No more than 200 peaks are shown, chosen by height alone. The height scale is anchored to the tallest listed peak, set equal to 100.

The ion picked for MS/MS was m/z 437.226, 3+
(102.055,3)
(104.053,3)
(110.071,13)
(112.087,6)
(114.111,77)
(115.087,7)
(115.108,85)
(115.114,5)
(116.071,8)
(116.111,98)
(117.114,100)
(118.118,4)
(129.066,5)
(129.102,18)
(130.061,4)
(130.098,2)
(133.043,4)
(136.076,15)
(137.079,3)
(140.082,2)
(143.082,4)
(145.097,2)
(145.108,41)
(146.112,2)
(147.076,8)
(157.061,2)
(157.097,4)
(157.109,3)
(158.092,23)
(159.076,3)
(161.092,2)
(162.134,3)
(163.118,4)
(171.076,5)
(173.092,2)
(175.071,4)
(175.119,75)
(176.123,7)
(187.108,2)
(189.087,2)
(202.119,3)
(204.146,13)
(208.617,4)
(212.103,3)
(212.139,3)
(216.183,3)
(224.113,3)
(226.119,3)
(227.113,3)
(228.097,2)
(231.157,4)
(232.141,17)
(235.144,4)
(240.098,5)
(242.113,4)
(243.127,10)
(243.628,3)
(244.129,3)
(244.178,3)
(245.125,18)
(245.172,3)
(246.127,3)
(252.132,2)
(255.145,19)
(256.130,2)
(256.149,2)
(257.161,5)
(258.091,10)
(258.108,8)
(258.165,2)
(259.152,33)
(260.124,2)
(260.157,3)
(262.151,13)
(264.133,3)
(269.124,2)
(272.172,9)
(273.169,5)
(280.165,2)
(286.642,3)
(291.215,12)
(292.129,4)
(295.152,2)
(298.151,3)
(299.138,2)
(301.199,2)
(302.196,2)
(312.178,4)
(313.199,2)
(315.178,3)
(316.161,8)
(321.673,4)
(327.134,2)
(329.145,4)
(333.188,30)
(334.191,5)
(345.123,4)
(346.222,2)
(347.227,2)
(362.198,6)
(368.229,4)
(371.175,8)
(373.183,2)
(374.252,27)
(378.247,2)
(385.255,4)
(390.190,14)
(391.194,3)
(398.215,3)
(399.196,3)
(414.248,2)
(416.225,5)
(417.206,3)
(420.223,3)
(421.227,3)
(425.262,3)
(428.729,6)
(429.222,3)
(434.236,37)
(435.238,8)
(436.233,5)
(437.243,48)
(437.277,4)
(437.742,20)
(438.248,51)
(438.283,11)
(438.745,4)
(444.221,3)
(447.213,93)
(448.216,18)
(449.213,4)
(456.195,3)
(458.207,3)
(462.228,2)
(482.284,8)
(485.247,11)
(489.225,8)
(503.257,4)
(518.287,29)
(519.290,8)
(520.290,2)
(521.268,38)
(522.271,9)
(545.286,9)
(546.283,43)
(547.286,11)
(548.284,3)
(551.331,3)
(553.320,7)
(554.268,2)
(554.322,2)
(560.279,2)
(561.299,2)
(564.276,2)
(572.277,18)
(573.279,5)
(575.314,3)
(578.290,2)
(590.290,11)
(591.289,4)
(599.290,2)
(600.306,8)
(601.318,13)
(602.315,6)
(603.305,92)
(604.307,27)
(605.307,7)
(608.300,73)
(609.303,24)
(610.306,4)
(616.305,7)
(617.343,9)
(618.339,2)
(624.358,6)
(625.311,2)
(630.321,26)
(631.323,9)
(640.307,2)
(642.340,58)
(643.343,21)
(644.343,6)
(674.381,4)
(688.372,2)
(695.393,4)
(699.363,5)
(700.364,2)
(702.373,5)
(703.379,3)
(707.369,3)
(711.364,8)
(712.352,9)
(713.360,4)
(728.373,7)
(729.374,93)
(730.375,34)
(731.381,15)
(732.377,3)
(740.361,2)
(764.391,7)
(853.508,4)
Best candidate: [+144.1021]-NMGVGVSSTASR (secure)
Chemical formula: C49[13C]3H92N17[15N]O19S
Theoretical neutral mass: 1308.6578 Da
Matched intensity: 58%
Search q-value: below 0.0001
Residues the ladder does not order: none
Peak annotations:
| m/z | ion |
|---|---|
| 117.114 | reporter |
| 116.111 | reporter |
| 447.213 | b3 |
| 603.305 | b5 |
| 115.108 | reporter |
| 114.111 | reporter |
| 175.119 | y1 |
| 608.300 | y6 |
| 546.283 | b4 |
| 145.108 | intact tag |
| 521.268 | y5 |
| 434.236 | y4 |
| 259.152 | b1 |
| 333.188 | y3 |
| 518.287 | a4 |
| 604.307 | b5 isotope |
| 609.303 | y6 isotope |
| 158.092 | y1-17 |
| 448.216 | b3 isotope |
| 245.125 | y2-17 |
| 129.102 | internal-GV-28 |
| 390.190 | b2 |
| 262.151 | y2 |
| 547.286 | b4 isotope |
| 590.290 | y6-18 |
| 522.271 | y5 isotope |
| 435.238 | y4 isotope |
| 316.161 | y3-17 |
| 147.076 | internal-SS-28 |
| 519.290 | a4 isotope |
| 176.123 | y1 isotope |
| 605.307 | b5 2nd isotope |
| 764.391 | y8 |
| 112.087 | R-17 immonium |
| 362.198 | a2 |
| 416.225 | y4-18 |
| 171.076 | internal-ST-18 |
| 702.373 | b6 |
| 115.114 | reporter |
| 334.191 | y3 isotope |
| 175.071 | internal-SS |
| 503.257 | y5-18 |
| 674.381 | a6 |
| 610.306 | y6 2nd isotope |
| 231.157 | a1 |
| 242.113 | internal-STA-18 |
| 591.289 | y6-18 isotope |
| 118.118 | reporter isotope |
| 208.617 | y4-18^2+ |
| 157.097 | internal-GV |
| 246.127 | y2-17 isotope |
| 157.109 | y1-18 |
| 548.284 | b4 2nd isotope |
| 226.119 | internal-GVS-18 |
| 244.129 | internal-GVS |
| 417.206 | y4-17 |
| 315.178 | y3-18 |
| 159.076 | internal-AS |
| 104.053 | M immonium |
| 703.379 | b6 isotope |
| 707.369 | y7 |
| 391.194 | b2 isotope |
| 260.157 | b1 isotope |
| 187.108 | internal-VS |
| 157.061 | internal-SS-18 |
| 173.092 | internal-TA |
| 145.097 | internal-TA-28 |
| 161.092 | internal-ST-28 |
| 252.132 | y5-18^2+ |
| 189.087 | internal-ST |
| 260.124 | internal-STA |
| 520.290 | a4 2nd isotope |
| 146.112 | intact tag isotope |

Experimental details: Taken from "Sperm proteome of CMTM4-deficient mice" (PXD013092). The sample was prepared from Mus musculus. Conditions of this sample: material: sperm; itraq mix: Cmtm4 knockout and wild type. Digested with trypsin. MS instrument: Q Exactive.